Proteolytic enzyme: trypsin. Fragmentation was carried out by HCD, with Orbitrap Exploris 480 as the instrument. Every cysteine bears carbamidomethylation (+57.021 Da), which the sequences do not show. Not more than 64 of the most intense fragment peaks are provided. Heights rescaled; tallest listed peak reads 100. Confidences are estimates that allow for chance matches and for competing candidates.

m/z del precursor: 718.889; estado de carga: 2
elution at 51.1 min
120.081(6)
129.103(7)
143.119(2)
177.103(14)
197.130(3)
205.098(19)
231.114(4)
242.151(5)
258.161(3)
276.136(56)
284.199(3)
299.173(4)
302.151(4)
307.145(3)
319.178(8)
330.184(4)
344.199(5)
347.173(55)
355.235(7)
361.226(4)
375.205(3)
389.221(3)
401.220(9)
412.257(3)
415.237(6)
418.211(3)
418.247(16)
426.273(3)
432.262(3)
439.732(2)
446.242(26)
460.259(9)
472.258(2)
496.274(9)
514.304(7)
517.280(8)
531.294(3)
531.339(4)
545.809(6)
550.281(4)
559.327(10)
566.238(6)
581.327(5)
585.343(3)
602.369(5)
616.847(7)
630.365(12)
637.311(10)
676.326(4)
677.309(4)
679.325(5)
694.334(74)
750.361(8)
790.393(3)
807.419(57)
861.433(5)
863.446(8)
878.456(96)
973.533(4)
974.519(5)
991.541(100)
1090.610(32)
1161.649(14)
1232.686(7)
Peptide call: GFAAVLAIGSSRCK
Chance of being right: 0.99
Modified residues: only the fixed ones
Chemical formula: C62H105N19O18S
Matched intensity: 84%
Neutral mass: 1435.763 Da
Termini: one end was not made by the enzyme
Residues whose order the peaks leave open: G1-F2, S11-R12, C13-K14
Fragment matches: 120.08 is imm. F, 129.10 is y1-H2O, 177.10 is a2, 205.10 is b2, 242.15 is int. AAV, 276.14 is b3, 284.20 is int. AVL, 307.15 is y2, 319.18 is a4, 347.17 is b4, 355.24 is int. AAVL, 389.22 is int. FAAV, 418.25 is a5, 439.73 is y8++, 446.24 is b5, 496.27 is y9++, 545.81 is y10++, 550.28 is y4, 559.33 is b6, 581.33 is y11++, 602.37 is a7, 616.85 is y12++, 630.37 is b7, 637.31 is y5, 676.33 is y6-H2O, 677.31 is y6-NH3, 694.33 is y6, 790.39 is y7-NH3, 807.42 is y7, 861.43 is y8-NH3, 878.46 is y8, 973.53 is y9-H2O, 991.54 is y9, 1090.61 is y10, 1161.65 is y11, 1232.69 is y12